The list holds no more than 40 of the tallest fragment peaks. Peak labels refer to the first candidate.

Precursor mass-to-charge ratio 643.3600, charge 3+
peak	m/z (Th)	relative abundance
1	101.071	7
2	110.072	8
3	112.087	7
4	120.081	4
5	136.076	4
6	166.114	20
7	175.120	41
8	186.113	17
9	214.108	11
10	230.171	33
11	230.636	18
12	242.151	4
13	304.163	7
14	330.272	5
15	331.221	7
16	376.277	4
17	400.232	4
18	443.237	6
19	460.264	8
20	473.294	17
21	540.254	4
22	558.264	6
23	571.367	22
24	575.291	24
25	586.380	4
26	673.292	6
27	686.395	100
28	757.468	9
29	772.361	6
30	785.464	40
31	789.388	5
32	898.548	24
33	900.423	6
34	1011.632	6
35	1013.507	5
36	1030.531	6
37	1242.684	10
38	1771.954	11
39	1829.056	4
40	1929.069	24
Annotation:
y1 +R 175.120
y2 +R 331.221
y2(2+) 166.114
y3 +E 460.264
y3(2+) 230.636
y4 +D 575.291
y6 +VD 789.388
y8 +LQ 1030.531
y10 +VL 1242.684
b2 +(+229.16)-LK(+100.02) 571.367
b3 +D 686.395
b4 +V 785.464
b5 +L 898.548
b6 +L 1011.632
y3-NH3 443.237
y4-NH3 558.264
y5-NH3 673.292
y6-NH3 772.361
y7-NH3 900.423
y8-NH3 1013.507
a4 757.468
internal LQ 242.151
Q immonium 101.071
R-NH3 immonium 112.087
whole tag 230.171
Ranking: {"(+229.16)-LK(+100.02)DVLLQVDDERR": "90%"}
Mods: a TMT 6/10/11-plex tag on the N-terminus and succinylation on K2 | Elemental formula: C80[13C]4H143N22[15N]O28 | Mass error: +0.2 ppm | Explained intensity: 77% | Backbone bonds with an ion: 10 of 12 | From protein: Myosin-9 (MYH9, P35579) | Observed mass: 1927.058 Da | Order not shown by the fragments: L1-K2, V8-D9

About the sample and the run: The analysed material came from Homo sapiens. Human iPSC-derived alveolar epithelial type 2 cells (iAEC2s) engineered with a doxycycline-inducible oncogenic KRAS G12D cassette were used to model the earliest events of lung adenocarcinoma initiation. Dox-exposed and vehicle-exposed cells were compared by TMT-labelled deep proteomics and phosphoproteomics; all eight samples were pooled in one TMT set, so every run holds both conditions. The sample: strain: iPSC line with NKX2-1 GFP and SFTPC tdTomato reporters; material: iPSC-derived alveolar epithelial type 2 cells; genotype: doxycycline-inducible KRAS G12D in AAVS1; extract: whole proteome; tmt mix: doxycycline vs vehicle. Proteolysis: trypsin. Which instrument? Q Exactive HF-X. Fragment peaks have been charge-reduced to 1+ wherever their charge could be determined.